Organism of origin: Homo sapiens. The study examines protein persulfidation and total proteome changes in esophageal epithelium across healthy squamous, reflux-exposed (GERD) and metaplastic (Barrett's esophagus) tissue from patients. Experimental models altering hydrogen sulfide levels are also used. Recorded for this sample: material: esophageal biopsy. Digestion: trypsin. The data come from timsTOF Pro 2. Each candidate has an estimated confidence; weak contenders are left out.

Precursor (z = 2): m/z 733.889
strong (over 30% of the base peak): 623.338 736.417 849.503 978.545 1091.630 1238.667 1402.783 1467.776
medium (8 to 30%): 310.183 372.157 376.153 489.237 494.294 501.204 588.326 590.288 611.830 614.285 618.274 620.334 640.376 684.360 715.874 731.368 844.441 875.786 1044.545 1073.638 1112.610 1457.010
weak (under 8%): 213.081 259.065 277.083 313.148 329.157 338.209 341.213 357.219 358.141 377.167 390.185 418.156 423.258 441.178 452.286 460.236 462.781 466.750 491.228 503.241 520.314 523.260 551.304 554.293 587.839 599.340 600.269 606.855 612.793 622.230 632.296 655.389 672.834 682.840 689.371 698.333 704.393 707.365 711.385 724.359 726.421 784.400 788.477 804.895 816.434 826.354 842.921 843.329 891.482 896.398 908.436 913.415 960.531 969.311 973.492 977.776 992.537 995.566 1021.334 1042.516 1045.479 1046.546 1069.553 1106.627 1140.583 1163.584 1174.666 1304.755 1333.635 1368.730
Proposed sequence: VEM[+15.9949]LEIIEAIYK
Probability correct: 99%
Calculated monoisotopic mass: 1465.7738 Da
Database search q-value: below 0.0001
Organism: Homo sapiens
Neutral mass: 1465.763 Da
Explained peaks: 277.083 int(EM[+15.9949]), 358.141 b3-H2O, 376.153 b3, 423.258 y3, 489.237 b4, 494.294 y4, 600.269 b5-H2O, 618.274 b5, 623.338 y5, 684.360 y11(2+), 731.368 b6, 736.417 y6, 844.441 b7, 849.503 y7, 960.531 y8-H2O, 973.492 b8, 978.545 y8, 1073.638 y9-H2O, 1091.630 y9, 1174.666 y10-CH4SO, 1238.667 y10